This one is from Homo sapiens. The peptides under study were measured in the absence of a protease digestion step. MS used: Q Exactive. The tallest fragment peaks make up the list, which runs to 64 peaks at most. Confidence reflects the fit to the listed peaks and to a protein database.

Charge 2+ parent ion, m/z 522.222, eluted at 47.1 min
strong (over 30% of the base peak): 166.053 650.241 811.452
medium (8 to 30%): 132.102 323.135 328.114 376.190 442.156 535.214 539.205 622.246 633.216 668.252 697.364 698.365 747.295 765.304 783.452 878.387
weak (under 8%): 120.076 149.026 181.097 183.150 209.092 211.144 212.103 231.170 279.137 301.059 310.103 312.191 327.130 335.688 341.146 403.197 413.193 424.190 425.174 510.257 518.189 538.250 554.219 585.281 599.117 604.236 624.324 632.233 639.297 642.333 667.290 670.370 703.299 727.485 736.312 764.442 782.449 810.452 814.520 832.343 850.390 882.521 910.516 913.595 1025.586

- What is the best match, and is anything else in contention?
  EPNPDDPLM[Oxidation]
Estimated probability: 99%
Could also be: nothing close

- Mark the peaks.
  166.053 y1+, 183.150 int PL-CO, 209.092 b2-H2O+, 211.144 int PL, 212.103 int PN, 279.137 y2+, 312.191 y3-CH4SO+, 323.135 b3-H2O+, 327.130 int NPD, 328.114 int PDD, 341.146 b3+, 376.190 y3+, 442.156 int NPDD, 535.214 b5-H2O+, 538.250 int PDDPL, 639.297 y6-CH4SO+, 650.241 b6-H2O+, 668.252 b6+, 703.299 y6+, 747.295 b7-H2O+, 765.304 b7+, 850.390 a8+, 878.387 b8+

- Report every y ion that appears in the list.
  y1, y2, y3 and y6.